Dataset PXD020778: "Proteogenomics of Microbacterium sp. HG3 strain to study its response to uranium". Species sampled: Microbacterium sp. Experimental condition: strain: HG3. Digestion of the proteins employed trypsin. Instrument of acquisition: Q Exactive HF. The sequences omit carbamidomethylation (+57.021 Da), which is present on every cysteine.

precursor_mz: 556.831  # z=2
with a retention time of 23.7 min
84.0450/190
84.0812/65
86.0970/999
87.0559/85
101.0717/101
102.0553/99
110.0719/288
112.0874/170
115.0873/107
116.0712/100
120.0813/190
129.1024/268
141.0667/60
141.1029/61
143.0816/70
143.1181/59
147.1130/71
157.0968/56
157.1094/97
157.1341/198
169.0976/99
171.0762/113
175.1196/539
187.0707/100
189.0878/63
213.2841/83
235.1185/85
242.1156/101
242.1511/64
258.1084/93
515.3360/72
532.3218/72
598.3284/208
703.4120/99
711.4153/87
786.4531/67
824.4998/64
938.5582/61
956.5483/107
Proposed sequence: RAVAAELLNR
Confidence: confident
Share of listed intensity explained: 56%
Backbone bonds with an ion: 6 of 9
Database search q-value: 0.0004
Precursor neutral mass: 1111.647 Da
Explained peaks: [(84.0450, "E-H2O immonium"), (86.0970, "L/I immonium"), (87.0559, "N immonium"), (102.0553, "E immonium"), (112.0874, "R-NH3 immonium"), (115.0873, "internal-AA-CO"), (143.0816, "internal-AA"), (157.1094, "y1-H2O"), (175.1196, "y1"), (242.1511, "internal-AVA"), (515.3360, "y4"), (598.3284, "b6"), (711.4153, "b7"), (786.4531, "y7"), (824.4998, "b8"), (938.5582, "b9"), (956.5483, "y9")]